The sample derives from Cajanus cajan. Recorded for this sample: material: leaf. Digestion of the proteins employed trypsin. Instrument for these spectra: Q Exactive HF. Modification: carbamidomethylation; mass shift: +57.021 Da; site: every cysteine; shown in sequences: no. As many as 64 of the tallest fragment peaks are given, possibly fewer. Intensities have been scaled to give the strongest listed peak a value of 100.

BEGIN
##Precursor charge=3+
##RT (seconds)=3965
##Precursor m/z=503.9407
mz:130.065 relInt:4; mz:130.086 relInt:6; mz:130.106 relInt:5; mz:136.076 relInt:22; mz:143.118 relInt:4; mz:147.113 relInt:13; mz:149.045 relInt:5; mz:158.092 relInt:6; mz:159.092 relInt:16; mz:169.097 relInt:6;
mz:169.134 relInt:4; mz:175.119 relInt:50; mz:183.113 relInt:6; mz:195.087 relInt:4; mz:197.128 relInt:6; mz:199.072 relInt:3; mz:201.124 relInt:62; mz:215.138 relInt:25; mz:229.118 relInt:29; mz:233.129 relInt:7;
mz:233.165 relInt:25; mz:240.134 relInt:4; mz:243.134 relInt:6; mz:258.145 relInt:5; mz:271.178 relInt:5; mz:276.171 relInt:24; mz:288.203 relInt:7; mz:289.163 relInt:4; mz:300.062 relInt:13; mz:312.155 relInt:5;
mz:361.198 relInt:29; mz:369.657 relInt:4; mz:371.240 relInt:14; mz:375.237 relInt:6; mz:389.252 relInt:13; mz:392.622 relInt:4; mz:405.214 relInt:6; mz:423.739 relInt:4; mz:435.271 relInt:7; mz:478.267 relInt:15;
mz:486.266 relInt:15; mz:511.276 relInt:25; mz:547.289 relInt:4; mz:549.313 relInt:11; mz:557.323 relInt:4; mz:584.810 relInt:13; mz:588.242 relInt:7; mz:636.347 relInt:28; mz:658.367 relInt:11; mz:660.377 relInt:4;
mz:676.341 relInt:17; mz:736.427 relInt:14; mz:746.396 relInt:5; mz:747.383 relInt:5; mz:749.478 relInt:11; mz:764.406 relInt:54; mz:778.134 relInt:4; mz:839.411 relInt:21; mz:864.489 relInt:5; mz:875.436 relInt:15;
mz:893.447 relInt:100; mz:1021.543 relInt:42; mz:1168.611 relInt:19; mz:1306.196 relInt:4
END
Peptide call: VEIFKEQSNFIR (99%)
Elemental formula: C69H108N18O20
Theoretical neutral mass: 1508.7987 Da
Precursor error: +1.0 ppm
Backbone bonds with an ion: 10 of 11
Protein: Sulfite reductase [ferredoxin], chloroplastic (KK1_021645, A0A151TLW0)
Species: Cajanus cajan
Precursor neutral mass: 1508.800 Da
Order taken from the database: V1-E2
Fragment ions: {"y1 +R": 175.12, "y2 +I": 288.20, "y3 +F": 435.27, "y4 +N": 549.31, "y5 +S": 636.35, "y6 +Q": 764.41, "y7 +E": 893.45, "y8 +K": 1021.54, "y8 2+": 511.28, "y9 +F": 1168.61, "y9 2+": 584.81, "b2 +VE": 229.12, "y1-NH3": 158.09, "y2-NH3": 271.18, "y6-NH3": 747.38, "y7-H2O": 875.44, "a2": 201.12, "int. EI-CO": 215.14, "int. KE-H2O": 240.13, "int. EI": 243.13, "int. KE": 258.15, "int. FK": 276.17, "int. IFK": 389.25, "int. FKE": 405.21}